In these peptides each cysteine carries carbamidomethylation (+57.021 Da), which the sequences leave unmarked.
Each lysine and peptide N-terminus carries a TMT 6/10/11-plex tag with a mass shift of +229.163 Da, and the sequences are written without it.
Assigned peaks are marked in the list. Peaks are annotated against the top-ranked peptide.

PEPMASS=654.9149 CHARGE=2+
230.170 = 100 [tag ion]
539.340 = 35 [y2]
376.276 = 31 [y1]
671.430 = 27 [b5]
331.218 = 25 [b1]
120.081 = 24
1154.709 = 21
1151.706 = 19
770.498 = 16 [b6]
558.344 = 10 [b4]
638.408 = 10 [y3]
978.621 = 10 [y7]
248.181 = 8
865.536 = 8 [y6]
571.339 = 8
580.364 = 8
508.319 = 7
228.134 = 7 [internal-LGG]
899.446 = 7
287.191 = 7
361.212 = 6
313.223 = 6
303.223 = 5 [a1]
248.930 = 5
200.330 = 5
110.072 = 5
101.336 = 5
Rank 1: TLGGLVYK, probability 99%
Modifications: only the fixed ones; Elemental formula: C56[13C]8H107N11[15N]2O15; Error: -5.1 ppm; Source protein: Fatty acid binding protein 1-B.1 (fabp1b.1, Q4VBT1); Organism: Danio rerio; Neutral mass: 1307.815 Da; Order taken from the database: none

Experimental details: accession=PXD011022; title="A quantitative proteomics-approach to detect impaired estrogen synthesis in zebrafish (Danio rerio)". Source organism: Danio rerio. Recorded for this sample: material: liver; time: 21 days exposure. Peptides were generated by digestion with trypsin. MS used: Q Exactive.